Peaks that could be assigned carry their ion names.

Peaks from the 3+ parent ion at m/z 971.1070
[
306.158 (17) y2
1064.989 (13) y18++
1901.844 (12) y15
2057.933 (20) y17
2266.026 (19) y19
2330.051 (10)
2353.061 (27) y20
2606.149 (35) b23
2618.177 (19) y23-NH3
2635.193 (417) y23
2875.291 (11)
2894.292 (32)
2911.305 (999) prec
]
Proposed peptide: FEPGQSHAGVVQYSHNQMQEHVDMR - fairly confident, 90%
Elemental formula: C123H183N39O40S2
Share of listed intensity explained: 97%
Protein match: Collagen alpha-1(VI) chain (Col6a1, Q04857)
Residues: 652-676
Measured neutral mass: 2910.299 Da
Residues the ladder does not order: F1-E2, P3-Q5, G9-V10, V11-D23, M24-R25

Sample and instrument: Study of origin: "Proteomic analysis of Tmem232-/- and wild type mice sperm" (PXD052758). Sample from Mus musculus. Recorded for this sample: material: sperm from caudal epididymis; time: 8 weeks old; multiplexed genotypes: Tmem232 knockout and wild type. Protease used: trypsin. Measured on timsTOF Pro. The peak lists were processed by MaxQuant, which moves fragments of known charge to their 1+ m/z.